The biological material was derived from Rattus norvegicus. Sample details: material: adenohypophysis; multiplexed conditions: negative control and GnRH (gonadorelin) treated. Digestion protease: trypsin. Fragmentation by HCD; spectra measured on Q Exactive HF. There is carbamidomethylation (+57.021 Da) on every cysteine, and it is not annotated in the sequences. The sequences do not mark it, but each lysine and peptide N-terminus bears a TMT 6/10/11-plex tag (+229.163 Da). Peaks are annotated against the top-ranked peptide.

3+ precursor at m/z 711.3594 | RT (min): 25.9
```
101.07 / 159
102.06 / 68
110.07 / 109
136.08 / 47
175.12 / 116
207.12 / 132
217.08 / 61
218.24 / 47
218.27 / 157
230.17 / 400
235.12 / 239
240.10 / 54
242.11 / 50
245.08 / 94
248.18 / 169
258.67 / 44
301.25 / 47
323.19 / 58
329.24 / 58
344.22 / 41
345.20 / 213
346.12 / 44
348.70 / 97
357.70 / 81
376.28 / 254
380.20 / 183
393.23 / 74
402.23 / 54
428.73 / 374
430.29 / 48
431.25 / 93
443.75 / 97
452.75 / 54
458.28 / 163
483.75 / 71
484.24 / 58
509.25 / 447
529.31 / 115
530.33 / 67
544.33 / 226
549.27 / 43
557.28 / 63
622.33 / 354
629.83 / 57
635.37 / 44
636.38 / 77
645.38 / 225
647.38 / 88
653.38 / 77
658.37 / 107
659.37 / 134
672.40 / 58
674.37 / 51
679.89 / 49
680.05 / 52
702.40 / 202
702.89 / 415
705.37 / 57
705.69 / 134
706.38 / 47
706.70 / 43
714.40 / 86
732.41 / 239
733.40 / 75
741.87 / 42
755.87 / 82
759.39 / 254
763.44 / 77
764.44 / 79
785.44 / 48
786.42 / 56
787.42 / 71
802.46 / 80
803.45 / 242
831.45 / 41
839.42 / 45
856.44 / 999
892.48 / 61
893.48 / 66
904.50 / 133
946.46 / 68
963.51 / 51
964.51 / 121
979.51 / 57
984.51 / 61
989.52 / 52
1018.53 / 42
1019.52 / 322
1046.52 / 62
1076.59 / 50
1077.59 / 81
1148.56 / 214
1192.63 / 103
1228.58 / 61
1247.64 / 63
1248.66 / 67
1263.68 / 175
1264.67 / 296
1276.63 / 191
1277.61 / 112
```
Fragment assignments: 175.12 -> y1+ +R; 509.25 -> y4+ +GNY; 622.33 -> y5+ +I; 759.39 -> y6+ +H; 380.20 -> y6++; 856.44 -> y7+ +P; 428.73 -> y7++; 984.51 -> y8+ +Q; 557.28 -> y9++ +E; 1228.58 -> y10+ +D; 344.22 -> b1+ +N; 431.25 -> b2+ +S; 544.33 -> b3+ +I; 645.38 -> b4+ +T; 732.41 -> b5+ +S; 803.45 -> b6+ +A; 904.50 -> b7+ +T; 1019.52 -> b8+ +D; 1148.56 -> b9+ +E; 1276.63 -> b10+ +Q; 755.87 -> b12++ +PH; 839.42 -> y7-NH3+; 484.24 -> y8-NH3++; 714.40 -> b5-H2O+; 785.44 -> b6-H2O+; 786.42 -> b6-NH3+; 705.69 -> prec-NH3+++; 207.12 -> int(PH-CO); 217.08 -> int(TD); 235.12 -> int(PH); 245.08 -> int(DE); 346.12 -> int(TDE); 101.07 -> imm. Q; 102.06 -> imm. E; 110.07 -> imm. H; 136.08 -> imm. Y; 230.17 -> intact tag
Best candidate: NSITSATDEQPHIGNYR
Reliability: very strong
PTMs: only the fixed ones
Chemical formula: C87[13C]4H143N26[15N]O32
Monoisotopic mass: 2131.0497 Da
Mass error: +3.1 ppm
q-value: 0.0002
Source protein: Serine/threonine-protein kinase MARK1 (Mark1, O08678)
Location: 45-61
Stretches of unproven order: G14-Y16